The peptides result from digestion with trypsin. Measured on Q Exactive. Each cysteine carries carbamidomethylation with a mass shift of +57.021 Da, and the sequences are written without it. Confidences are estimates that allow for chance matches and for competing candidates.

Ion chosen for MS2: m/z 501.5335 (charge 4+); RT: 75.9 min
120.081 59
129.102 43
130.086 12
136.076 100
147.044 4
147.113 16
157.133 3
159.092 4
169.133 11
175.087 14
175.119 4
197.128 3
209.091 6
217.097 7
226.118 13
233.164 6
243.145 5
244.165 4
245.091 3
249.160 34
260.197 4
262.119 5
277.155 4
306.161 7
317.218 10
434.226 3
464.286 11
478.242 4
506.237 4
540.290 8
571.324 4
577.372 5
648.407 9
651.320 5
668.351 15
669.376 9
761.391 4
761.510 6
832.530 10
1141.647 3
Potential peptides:
#1 YIFNKPVDGHALAIFGLK (very high)
Theoretical neutral mass: 2002.1040 Da
Mass error: +0.4 ppm
Explained intensity: 75%
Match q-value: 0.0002
Precursor neutral mass: 2002.105 Da
Labelled peaks: 136.076 imm. Y, 120.081 imm. F, 129.102 y1-H2O, 249.160 a2, 147.113 y1, 130.086 y1-NH3, 169.133 PV-CO internal, 464.286 y4, 832.530 y8, 317.218 y3, 648.407 y6, 669.376 y13++, 262.119 FN internal, 243.145 NK internal, 577.372 y5, 506.237 PVDGH internal, 277.155 b2, 260.197 y2, 571.324 y11++, 197.128 PV internal, 1141.647 y11